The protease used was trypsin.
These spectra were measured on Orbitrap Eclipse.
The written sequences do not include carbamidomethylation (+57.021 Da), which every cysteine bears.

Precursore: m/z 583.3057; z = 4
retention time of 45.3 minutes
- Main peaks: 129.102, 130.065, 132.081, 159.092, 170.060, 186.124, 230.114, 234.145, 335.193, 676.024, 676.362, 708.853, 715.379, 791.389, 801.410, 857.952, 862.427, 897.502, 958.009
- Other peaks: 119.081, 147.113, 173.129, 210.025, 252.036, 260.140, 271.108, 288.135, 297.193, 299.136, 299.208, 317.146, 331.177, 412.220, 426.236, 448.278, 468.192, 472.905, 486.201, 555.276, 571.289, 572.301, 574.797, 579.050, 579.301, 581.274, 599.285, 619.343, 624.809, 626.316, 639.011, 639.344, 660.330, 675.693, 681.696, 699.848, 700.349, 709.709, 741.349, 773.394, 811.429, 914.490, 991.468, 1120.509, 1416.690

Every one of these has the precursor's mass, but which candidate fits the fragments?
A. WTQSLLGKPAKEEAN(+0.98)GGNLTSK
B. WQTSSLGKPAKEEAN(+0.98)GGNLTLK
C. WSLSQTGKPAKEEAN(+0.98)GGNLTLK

A, peptide WTQSLLGKPAKEEAN(+0.98)GGNLTSK. Matched b and y ions: 25 for A, 5 for B and 2 for C.

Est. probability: 99%
Explained peaks: 129.102 (y1-H2O) | 147.113 (y1) | 159.092 (Imm-W) | 186.124 (int. GK) | 230.114 (int. TQ) | 234.145 (y2) | 260.140 (a2) | 288.135 (b2) | 297.193 (int. KPA) | 299.136 (int. TQS-H2O) | 299.208 (int. LGK) | 317.146 (int. TQS) | 335.193 (y3) | 426.236 (int. PAKE) | 448.278 (y4) | 472.905 (y14³⁺) | 486.201 (b4-NH3) | 555.276 (int. PAKEE) | 571.289 (b16³⁺) | 572.301 (y17³⁺) | 579.050 (precursor-NH3⁴⁺) | 579.301 (precursor-NH3⁴⁺ isotope) | 599.285 (b5-NH3) | 619.343 (y6) | 624.809 (y12²⁺) | 626.316 (int. PAKEEA) | 639.011 (y19³⁺) | 639.344 (y19³⁺ isotope) | 660.330 (y13²⁺) | 676.362 (y7) | 681.696 (y20³⁺) | 699.848 (y14-H2O²⁺) | 700.349 (y14-H2O²⁺ isotope) | 708.853 (y14²⁺) | 715.379 (y21³⁺) | 791.389 (y8) | 801.410 (y16²⁺) | 857.952 (y17²⁺) | 862.427 (y9) | 914.490 (y18²⁺) | 958.009 (y19²⁺) | 991.468 (y10) | 1120.509 (y11) | 1416.690 (y14)